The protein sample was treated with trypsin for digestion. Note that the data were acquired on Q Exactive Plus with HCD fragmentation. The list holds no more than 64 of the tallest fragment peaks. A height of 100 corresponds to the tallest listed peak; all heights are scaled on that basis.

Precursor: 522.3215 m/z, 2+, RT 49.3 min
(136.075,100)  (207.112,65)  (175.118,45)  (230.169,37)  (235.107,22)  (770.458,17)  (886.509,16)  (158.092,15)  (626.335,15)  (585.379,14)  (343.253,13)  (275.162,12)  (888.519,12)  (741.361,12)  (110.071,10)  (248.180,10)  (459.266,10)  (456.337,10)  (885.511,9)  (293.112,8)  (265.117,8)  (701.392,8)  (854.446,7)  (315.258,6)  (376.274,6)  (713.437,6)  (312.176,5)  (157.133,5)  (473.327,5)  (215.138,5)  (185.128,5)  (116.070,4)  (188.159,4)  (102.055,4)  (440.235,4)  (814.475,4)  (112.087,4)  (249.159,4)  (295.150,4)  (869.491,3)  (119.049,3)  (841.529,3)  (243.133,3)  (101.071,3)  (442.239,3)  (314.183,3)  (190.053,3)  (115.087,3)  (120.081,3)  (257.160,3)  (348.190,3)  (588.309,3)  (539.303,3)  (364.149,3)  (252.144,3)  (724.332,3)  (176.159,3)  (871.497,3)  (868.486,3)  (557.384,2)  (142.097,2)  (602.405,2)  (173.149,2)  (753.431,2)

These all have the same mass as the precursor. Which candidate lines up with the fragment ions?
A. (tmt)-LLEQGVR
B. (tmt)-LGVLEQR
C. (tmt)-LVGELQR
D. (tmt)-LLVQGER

(A)
b and y ion matches: 9 for A, 3 for B, 3 for C and 5 for D.

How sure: high, 99%
Fragment ions:
175.118,y1+
459.266,y4+
588.309,y5+
701.392,y6+
343.253,b1+
456.337,b2+
585.379,b3+
713.437,b4+
770.458,b5+
158.092,y1-NH3+
257.160,y2-NH3+
314.183,y3-NH3+
442.239,y4-NH3+
753.431,b5-NH3+
315.258,a1+
557.384,a3+
101.071,imm. Q
102.055,imm. E
112.087,imm. R-NH3
230.169,whole tag